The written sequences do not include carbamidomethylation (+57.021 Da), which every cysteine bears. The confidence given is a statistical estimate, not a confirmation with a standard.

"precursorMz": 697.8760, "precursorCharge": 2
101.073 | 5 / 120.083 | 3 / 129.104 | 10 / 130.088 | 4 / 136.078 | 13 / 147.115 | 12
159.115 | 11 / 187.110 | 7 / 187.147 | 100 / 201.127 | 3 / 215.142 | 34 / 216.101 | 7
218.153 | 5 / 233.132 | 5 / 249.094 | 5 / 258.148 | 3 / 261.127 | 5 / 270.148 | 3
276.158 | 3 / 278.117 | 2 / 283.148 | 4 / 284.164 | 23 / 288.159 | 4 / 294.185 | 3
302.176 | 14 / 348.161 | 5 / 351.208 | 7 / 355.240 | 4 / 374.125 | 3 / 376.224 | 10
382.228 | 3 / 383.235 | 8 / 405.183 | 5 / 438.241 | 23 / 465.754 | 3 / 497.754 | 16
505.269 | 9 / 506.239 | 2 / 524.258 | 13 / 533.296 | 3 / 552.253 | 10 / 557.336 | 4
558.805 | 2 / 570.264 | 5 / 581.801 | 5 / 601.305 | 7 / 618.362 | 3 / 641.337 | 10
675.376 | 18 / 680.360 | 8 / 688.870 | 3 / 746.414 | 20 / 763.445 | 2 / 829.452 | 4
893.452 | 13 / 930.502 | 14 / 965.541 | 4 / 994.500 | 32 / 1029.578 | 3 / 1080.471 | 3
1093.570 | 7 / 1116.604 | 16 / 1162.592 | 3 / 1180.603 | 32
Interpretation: TISVTM(+15.99)AGIEGTAK - high
Modified residues: oxidation on M6; Theoretical neutral mass: 1393.7123 Da; Explained intensity: 72%; Taxon: Carnobacterium divergens; Order not shown by the fragments: T1-I2, G8-I9, G11-T12
Peak labels:
147.115	y_1
218.153	y_2
376.224	y_4
505.269	y_5
675.376	y_7
746.414	y_8
893.452	y_9
994.500	y_10
497.754	y_10++
1093.570	y_11
1180.603	y_12
215.142	b_2
302.176	b_3
129.104	y_1-H2O
130.088	y_1-NH3
201.127	y_2-NH3
829.452	y_9-CH4SO
930.502	y_10-CH4SO
465.754	y_10-CH4SO++
1029.578	y_11-CH4SO
1116.604	y_12-CH4SO
1162.592	y_12-H2O
581.801	y_12-H2O++
284.164	b_3-H2O
383.235	b_4-H2O
187.147	a_2
688.870	parent-H2O++
159.115	internal-SV-CO
187.110	internal-SV
249.094	internal-TM(+15.99)
270.148	internal-SVT-H2O
288.159	internal-SVT
348.161	internal-VTM(+15.99)

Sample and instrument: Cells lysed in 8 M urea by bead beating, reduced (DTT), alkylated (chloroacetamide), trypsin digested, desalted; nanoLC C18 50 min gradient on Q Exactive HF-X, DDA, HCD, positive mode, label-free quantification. Conditions of this sample: material: bacterial cells; medium: meat simulation medium; time: exponential growth phase. Enzyme: trypsin. Acquired on Q Exactive HF-X with HCD.